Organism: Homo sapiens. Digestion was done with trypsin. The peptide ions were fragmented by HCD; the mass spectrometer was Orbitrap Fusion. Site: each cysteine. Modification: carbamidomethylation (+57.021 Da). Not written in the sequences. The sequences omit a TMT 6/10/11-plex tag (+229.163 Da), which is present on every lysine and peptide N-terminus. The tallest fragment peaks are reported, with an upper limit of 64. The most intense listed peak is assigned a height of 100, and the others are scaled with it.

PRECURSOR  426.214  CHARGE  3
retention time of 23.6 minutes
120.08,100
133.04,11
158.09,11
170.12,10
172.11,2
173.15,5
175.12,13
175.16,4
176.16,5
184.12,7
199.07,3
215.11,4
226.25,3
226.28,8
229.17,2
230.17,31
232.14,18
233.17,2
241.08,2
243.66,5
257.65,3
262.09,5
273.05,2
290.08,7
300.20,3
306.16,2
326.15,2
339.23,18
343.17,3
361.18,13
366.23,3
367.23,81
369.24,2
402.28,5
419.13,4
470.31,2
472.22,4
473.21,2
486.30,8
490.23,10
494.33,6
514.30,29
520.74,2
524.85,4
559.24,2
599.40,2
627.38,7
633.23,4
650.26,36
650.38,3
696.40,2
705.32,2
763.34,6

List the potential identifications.
HFLCEEGR
Estimated confidence: very strong

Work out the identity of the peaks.
120.08  F immonium
133.04  C(cam) immonium
158.09  y1-NH3+
175.12  y1+
184.12  b1++
215.11  y2-NH3+
230.17  intact tag
232.14  y2+
257.65  b2++
262.09  internal CE-CO
290.08  internal CE
339.23  a1+
343.17  y3-H2O+
361.18  y3+
367.23  b1+
419.13  internal CEE
472.22  y4-H2O+
486.30  a2+
490.23  y4+
514.30  b2+
627.38  b3+
633.23  y5-NH3+
650.26  y5+
763.34  y6+

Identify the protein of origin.
E3 ubiquitin-protein ligase ZNF598 (ZNF598, Q86UK7), residues 239 to 246.

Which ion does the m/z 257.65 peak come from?
The annotation at m/z 257.65 is b2++, which stands for the first 2 residues (HF), charge 2+.

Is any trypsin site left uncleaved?
No, none.

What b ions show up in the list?
b1, b2 and b3.